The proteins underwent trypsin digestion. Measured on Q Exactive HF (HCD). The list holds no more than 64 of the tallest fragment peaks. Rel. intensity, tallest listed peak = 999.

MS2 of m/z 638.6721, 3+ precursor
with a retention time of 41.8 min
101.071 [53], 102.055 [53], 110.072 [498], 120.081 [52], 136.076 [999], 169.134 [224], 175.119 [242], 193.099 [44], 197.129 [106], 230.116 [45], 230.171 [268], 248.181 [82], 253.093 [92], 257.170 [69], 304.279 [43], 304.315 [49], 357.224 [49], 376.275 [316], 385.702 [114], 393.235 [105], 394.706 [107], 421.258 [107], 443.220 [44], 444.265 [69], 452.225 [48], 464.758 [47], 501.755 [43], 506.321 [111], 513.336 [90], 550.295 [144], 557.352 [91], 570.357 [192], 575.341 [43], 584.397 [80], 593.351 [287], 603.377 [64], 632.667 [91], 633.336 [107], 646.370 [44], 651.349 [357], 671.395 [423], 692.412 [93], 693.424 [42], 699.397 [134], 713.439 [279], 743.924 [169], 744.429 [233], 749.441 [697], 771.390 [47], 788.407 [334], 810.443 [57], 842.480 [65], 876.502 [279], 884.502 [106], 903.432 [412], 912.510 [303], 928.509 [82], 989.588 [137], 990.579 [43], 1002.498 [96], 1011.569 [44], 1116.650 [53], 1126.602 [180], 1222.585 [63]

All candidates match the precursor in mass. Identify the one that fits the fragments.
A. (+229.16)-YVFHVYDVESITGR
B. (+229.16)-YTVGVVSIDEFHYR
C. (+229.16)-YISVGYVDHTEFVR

C, peptide (+229.16)-YISVGYVDHTEFVR.

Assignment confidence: 0.99
Marked peaks:
102.055,imm. E
110.072,imm. H
120.081,imm. F
136.076,imm. Y
175.119,y1
230.171,cleaved tag
253.093,int(DH)
385.702,y6-H2O++
393.235,b1
394.706,y6++
421.258,y3
443.220,y7-H2O++
452.225,y7++
501.755,y8++
506.321,b2
550.295,y4
575.341,b3-H2O
593.351,b3
632.667,prec-H2O+++
633.336,y5-H2O
651.349,y5
692.412,b4
749.441,b5
771.390,y6-NH3
788.407,y6
903.432,y7
912.510,b6
1002.498,y8
1011.569,b7
1126.602,b8
1222.585,y10